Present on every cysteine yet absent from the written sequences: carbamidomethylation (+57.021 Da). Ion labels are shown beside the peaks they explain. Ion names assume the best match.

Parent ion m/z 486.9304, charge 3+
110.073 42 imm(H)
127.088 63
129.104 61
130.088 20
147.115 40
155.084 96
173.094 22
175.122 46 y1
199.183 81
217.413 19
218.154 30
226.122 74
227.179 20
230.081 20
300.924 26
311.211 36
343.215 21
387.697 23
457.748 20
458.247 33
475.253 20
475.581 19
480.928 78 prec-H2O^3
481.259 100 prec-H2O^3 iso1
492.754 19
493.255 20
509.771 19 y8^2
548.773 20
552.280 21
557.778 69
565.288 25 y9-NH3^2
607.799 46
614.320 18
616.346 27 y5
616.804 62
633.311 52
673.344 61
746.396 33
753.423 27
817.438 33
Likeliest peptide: QALQHQHNVLDR
Probability: 90%
PTMs: none; Chemical formula: C61H99N23O19; Share of listed intensity explained: 22%; Backbone bonds with an ion: 3 of 11; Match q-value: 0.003; Protein's organism: Carnobacterium divergens; Stretches of unproven order: Q1-Q4, H5-H7, N8-D11

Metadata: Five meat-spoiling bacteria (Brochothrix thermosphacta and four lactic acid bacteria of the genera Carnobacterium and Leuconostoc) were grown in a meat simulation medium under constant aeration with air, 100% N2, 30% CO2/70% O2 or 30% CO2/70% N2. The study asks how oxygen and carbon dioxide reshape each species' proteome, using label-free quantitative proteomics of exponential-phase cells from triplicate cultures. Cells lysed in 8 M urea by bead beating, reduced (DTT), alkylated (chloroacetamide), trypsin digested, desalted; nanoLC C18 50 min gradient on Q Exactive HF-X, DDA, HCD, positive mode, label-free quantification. Conditions of this sample: material: bacterial cells; medium: meat simulation medium; time: exponential growth phase. Cleaved with trypsin. MS/MS on Q Exactive HF-X, fragmentation by HCD.